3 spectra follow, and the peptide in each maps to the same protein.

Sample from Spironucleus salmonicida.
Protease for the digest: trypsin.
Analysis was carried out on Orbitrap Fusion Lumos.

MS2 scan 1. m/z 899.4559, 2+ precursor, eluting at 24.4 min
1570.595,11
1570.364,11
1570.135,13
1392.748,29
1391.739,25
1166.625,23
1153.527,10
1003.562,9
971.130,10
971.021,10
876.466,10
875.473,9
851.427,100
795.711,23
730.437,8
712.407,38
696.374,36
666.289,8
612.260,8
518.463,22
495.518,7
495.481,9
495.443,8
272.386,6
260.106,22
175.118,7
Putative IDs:
  MGAFPQYKYPQAIQR (confident, 99%)
Annotated peaks: 175.118 = y1, 260.106 = b3, 696.374 = y11++, 712.407 = y6, 875.473 = y7, 1003.562 = y8, 1166.625 = y9, 1391.739 = y11, 1392.748 = y11 M+1

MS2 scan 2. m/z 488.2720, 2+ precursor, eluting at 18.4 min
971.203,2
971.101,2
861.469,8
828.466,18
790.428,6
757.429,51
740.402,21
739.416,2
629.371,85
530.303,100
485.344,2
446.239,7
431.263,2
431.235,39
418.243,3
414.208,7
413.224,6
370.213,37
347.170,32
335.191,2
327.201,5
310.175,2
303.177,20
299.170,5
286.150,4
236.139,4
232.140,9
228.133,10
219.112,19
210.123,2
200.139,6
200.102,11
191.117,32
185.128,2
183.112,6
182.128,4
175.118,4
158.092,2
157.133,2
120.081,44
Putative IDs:
  FAQVVQAGR (confident, 99%)
Annotated peaks: 120.081 = immonium F, 158.092 = y1-NH3, 175.118 = y1, 191.117 = a2, 200.102 = int(AQ), 200.139 = int(QV-CO), 219.112 = b2, 228.133 = int(QV), 232.140 = y2, 286.150 = y3-NH3, 299.170 = int(AQV), 303.177 = y3, 327.201 = int(QVV), 347.170 = b3, 413.224 = y4-H2O, 414.208 = y4-NH3, 418.243 = a4, 431.235 = y4, 446.239 = b4, 530.303 = y5, 629.371 = y6, 740.402 = y7-NH3, 757.429 = y7, 828.466 = y8

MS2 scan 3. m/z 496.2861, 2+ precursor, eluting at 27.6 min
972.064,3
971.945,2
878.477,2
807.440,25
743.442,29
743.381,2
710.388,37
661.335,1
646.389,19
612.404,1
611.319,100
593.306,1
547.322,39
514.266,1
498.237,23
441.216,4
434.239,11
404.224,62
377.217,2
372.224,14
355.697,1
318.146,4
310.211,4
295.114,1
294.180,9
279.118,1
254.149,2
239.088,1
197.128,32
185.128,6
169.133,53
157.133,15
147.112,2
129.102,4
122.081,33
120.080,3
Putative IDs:
  LAPVLGM[Oxidation]FK (confident, 99%)
Annotated peaks: 120.080 = immonium F, 129.102 = y1-H2O, 147.112 = y1, 157.133 = a2, 169.133 = int(PV-CO), 185.128 = b2, 197.128 = int(PV), 294.180 = y2, 310.211 = int(PVL), 318.146 = int(LGM[Oxidation]), 355.697 = y6++, 372.224 = y7-CH4SO++, 377.217 = y3-CH4SO, 404.224 = y7++, 434.239 = y4-CH4SO, 441.216 = y3, 498.237 = y4, 514.266 = int(PVLGM[Oxidation]), 547.322 = y5-CH4SO, 611.319 = y5, 646.389 = y6-CH4SO, 661.335 = int(PVLGM[Oxidation]F), 710.388 = y6, 743.442 = y7-CH4SO, 807.440 = y7, 878.477 = y8

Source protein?
Aldehyde-alcohol dehydrogenase (SS50377_16326, K7R8N2).

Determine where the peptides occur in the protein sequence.
LAPVLGMFK (352-360), FAQVVQAGR (399-407), MGAFPQYKYPQAIQR (774-788).

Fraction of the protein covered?
Coverage = 33/882 residues = 4%.